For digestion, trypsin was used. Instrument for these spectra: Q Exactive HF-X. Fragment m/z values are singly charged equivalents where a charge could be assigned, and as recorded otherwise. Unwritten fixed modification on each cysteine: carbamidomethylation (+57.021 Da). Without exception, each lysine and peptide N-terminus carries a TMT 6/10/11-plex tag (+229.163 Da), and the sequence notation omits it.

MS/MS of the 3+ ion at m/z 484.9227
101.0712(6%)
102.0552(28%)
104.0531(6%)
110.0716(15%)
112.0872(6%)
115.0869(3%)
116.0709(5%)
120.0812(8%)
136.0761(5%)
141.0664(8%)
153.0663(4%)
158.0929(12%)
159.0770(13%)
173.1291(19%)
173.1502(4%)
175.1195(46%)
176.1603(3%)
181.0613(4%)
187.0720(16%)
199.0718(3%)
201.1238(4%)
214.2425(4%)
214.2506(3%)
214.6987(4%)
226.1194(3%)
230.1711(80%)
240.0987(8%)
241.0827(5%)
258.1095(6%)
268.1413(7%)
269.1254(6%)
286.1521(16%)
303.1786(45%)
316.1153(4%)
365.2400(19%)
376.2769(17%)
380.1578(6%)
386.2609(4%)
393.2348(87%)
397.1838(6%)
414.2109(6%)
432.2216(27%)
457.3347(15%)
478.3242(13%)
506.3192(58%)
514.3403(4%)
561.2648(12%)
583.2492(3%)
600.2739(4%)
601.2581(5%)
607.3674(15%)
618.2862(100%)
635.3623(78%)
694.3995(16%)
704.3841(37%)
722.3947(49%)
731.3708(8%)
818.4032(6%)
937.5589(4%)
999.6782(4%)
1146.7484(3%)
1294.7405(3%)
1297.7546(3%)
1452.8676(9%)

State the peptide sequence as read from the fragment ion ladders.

The precursor ion (m/z 484.9227, charge 3+) has a neutral mass of 1451.746 Da.

y ladder, read from the C-terminal end, beginning with water plus a proton (19.018):
y1 175.1195: +156.1017 = R
y2 303.1786: +128.0591 = Q
y3 432.2216: +129.0430 = E
y4 561.2648: +129.0432 = E
y5 618.2862: +57.0214 = G
y6 731.3708: +113.0846 = L/I
y7 818.4032: +87.0324 = S
End of the y ladder to MH+: 634.35 = residues left unassigned

Stepping through the b ions from the N-terminus, beginning from a proton (1.007):
b1 393.2348: +392.2275 = Y with the terminal +229.16
b2 506.3192: +113.0844 = L/I
b3 635.3623: +129.0431 = E
b4 722.3947: +87.0324 = S

The peptide matched here is YLESLGEEQR; its mass is calculated as 1451.746 Da. These steps cannot tell L from I.

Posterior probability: 99%
Fragment ions: [(101.07, "Imm-Q"), (102.06, "Imm-E"), (112.09, "Imm-R-NH3"), (136.08, "Imm-Y"), (158.09, "y1-NH3"), (159.08, "int GE-CO"), (173.13, "int SL-CO"), (175.12, "y1"), (187.07, "int GE"), (201.12, "int SL"), (230.17, "intact tag"), (240.10, "int EQ-H2O"), (258.11, "int EQ"), (286.15, "y2-NH3"), (303.18, "y2"), (316.12, "int GEE"), (365.24, "a1"), (393.23, "b1"), (414.21, "y3-H2O"), (432.22, "y3"), (478.32, "a2"), (506.32, "b2"), (561.26, "y4"), (600.27, "y5-H2O"), (601.26, "y5-NH3"), (607.37, "a3"), (618.29, "y5"), (635.36, "b3"), (694.40, "a4"), (704.38, "b4-H2O"), (722.39, "b4"), (731.37, "y6"), (818.40, "y7")]